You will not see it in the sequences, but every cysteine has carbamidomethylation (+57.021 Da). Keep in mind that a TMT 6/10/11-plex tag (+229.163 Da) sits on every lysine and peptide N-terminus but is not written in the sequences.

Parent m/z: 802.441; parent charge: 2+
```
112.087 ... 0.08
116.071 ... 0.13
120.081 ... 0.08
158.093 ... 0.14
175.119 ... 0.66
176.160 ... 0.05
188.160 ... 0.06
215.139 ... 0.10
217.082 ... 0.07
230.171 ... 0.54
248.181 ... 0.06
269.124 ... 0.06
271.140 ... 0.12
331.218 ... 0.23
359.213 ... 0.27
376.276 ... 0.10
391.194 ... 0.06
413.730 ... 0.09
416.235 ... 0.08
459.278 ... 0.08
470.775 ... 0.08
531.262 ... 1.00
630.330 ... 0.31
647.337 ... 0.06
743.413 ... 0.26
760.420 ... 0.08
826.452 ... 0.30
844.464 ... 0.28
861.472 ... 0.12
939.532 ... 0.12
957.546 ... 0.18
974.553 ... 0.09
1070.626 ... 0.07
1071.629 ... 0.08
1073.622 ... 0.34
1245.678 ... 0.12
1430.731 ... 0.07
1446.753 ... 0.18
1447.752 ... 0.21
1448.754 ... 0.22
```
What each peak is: 531.262 -> b3, 175.119 -> y1, 230.171 -> whole tag, 1073.622 -> y9, 630.330 -> b4, 826.452 -> b6-18, 844.464 -> b6, 359.213 -> b1, 743.413 -> b5, 331.218 -> a1, 957.546 -> b7, 158.093 -> y1-17, 861.472 -> y7, 1245.678 -> y11, 939.532 -> b7-18, 215.139 -> internal LT, 974.553 -> y8, 1071.629 -> b8+i, 416.235 -> b2, 112.087 -> Imm-R-17, 760.420 -> y6, 217.082 -> internal SE, 1070.626 -> b8, 647.337 -> y5, 391.194 -> y3
Ranked matches:
  EGDVLTLLE(me)SER (85%)
  something unlisted (15%)
Modified residues: methylation on E9; Explained intensity: 78%; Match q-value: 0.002; Source protein: Small ribosomal subunit protein eS28 (Rps28, P62858); Residues: 52-63; Protein's organism: Mus musculus

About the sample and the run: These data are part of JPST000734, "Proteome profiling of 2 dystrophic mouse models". The sample material stems from Mus musculus. Protease for the digest: trypsin. Mass spectrometer Q Exactive, fragmentation HCD.